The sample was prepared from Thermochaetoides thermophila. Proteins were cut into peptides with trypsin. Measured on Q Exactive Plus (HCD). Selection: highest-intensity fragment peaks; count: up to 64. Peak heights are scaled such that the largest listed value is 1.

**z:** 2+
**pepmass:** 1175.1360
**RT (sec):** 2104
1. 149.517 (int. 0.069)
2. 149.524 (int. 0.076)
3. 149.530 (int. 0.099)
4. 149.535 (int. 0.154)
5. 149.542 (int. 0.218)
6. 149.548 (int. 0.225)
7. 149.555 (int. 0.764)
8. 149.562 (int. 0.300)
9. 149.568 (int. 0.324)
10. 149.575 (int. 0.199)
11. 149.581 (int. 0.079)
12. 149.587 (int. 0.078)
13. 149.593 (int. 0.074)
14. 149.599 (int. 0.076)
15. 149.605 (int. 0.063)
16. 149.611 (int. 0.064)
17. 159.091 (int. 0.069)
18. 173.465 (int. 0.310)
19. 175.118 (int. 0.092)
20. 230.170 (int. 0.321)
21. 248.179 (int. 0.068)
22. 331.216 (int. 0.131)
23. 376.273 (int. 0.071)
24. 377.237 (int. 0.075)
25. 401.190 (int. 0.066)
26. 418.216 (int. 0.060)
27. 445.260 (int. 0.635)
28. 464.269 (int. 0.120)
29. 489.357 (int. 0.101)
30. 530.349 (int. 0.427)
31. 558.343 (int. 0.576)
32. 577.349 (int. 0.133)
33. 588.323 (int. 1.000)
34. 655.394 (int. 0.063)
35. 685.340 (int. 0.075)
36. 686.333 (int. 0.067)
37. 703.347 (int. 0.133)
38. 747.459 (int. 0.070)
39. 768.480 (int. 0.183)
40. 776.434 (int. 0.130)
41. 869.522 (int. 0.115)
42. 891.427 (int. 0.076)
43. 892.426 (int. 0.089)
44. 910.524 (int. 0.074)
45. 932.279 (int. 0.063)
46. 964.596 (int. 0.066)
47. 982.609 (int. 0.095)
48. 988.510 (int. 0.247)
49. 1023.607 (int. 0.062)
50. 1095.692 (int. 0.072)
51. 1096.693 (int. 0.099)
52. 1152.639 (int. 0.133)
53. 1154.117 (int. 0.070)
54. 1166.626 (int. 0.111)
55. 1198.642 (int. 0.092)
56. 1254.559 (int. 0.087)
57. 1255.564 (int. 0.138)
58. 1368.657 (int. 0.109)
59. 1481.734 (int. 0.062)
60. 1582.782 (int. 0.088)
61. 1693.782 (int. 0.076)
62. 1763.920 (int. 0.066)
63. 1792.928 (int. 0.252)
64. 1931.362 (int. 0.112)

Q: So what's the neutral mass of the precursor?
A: By the relation M = (m/z − 1.00728) × 2, M is 2348.257 Da.

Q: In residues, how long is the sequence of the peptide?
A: Residues: 19.

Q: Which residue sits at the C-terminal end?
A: The residue is arginine (R).

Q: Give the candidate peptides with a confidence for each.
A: (tmt)-TNLPITLLSFESTN(deam)AVWGR, 99%

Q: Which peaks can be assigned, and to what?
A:
588.323  y5
445.260  b2
558.343  b3
530.349  a3
230.170  intact tag
768.480  b5
703.347  y6
331.216  b1
869.522  b6
1166.626  prec-NH3++
1096.693  b8 isotope
982.609  b7
175.118  y1
1254.559  y11
891.427  y8
1095.692  b8
159.091  immonium W
401.190  y3-NH3
964.596  b7-H2O
655.394  b4
418.216  y3

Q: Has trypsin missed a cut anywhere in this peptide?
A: None present.

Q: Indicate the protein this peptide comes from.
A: amidase (CTHT_0059210, G0SD75, Chaetomium thermophilum), residues 161 to 179.